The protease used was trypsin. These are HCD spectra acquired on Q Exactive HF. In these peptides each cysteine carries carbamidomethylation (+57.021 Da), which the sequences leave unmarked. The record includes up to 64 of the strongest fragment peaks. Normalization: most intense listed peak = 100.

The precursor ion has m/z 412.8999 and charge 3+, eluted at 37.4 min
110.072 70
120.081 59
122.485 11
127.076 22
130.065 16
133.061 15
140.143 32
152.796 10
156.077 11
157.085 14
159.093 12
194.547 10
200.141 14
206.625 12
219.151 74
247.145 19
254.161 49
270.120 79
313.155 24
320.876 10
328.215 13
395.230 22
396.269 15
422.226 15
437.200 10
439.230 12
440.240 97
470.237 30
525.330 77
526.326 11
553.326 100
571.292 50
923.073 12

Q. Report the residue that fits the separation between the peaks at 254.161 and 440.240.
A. It works out to 186.079, which fits tryptophan (W) (residue mass 186.079).

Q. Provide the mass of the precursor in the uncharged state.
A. Applying (m/z − 1.00728) × 3 yields 1235.678 Da.

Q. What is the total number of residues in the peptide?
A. The peptide has 10 residues.

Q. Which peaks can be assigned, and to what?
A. 133.061 y1, 270.120 y2, 470.237 y4, 254.161 b2, 440.240 b3, 553.326 b4, 422.226 b3-H2O, 525.330 a4, 439.230 internal TSLH, 110.072 immonium H, 159.093 immonium W

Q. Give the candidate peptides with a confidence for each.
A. RPWILTSLHN, 0.99

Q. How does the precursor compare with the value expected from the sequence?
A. The deviation from the calculated m/z of 412.8998 is +0.3 ppm.